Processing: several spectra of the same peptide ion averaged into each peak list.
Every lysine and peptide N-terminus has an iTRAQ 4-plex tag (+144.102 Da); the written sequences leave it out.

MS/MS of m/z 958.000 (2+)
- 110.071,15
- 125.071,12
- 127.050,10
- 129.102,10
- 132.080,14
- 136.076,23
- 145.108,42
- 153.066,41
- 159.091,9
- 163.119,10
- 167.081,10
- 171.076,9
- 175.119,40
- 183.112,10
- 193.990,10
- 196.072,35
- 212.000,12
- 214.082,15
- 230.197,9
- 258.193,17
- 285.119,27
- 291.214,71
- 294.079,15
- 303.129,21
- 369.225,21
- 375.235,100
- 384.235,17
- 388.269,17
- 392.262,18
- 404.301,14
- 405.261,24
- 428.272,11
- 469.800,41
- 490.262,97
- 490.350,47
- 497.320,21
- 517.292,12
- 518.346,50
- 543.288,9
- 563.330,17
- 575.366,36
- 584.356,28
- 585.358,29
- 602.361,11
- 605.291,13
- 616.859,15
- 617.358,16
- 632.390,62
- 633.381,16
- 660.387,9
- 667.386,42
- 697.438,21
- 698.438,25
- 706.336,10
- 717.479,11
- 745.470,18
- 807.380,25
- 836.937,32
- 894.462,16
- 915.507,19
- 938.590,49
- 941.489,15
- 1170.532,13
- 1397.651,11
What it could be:
- LFIGGLSFETTDDSLR (0.99)
Mods: only the fixed ones
Chemical formula: C83[13C]3H135N20[15N]O28
Calculated monoisotopic mass: 1913.9856 Da
Order not fixed by the main ion series: S7-E9, S14-L15
Matched peaks:
mz,ion
145.11,tag ion
175.12,y1
230.20,a1
258.19,b1
375.24,y3
405.26,b2
490.26,y4
490.35,a3
518.35,b3
575.37,b4
605.29,y5
632.39,b5
706.34,y6
717.48,a6
745.47,b6
807.38,y7
1170.53,y10
1397.65,y13

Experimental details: Source organism: Plasmodium falciparum. Peptide fragmentation: HCD.